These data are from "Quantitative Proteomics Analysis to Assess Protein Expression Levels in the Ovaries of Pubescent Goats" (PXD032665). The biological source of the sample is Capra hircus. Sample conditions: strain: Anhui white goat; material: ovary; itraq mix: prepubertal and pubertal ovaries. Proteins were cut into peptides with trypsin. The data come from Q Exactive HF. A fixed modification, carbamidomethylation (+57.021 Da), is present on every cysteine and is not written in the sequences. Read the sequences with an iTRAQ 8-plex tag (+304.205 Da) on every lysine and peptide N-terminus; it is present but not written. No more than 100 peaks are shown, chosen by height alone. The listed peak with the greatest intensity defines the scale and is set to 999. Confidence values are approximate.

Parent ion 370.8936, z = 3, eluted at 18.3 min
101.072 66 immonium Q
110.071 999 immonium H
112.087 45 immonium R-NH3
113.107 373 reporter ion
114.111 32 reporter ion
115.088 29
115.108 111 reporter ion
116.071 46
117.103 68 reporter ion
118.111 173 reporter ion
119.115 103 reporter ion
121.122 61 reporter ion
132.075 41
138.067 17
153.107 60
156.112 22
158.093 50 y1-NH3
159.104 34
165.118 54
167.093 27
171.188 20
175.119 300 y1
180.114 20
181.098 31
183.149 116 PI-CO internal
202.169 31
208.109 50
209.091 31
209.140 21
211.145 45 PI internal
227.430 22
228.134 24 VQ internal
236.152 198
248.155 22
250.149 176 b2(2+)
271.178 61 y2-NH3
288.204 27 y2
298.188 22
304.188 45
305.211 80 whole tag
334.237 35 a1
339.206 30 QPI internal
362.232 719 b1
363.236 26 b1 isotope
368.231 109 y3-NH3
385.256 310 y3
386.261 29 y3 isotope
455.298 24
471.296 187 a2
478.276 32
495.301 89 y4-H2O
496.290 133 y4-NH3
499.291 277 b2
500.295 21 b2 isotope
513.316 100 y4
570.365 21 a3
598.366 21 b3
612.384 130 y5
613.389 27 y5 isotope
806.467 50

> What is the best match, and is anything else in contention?
GHVQPIR (99%)

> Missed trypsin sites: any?
None were missed.

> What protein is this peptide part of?
40S ribosomal protein S26 (RPS26, A0A452ELE6), residues 16 to 22; the same sequence is also encoded elsewhere (other genes: 1).

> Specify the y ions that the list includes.
y1, y2, y3, y4 and y5.

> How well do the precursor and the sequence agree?
Calculated m/z 370.8944 implies an error of -2.0 ppm.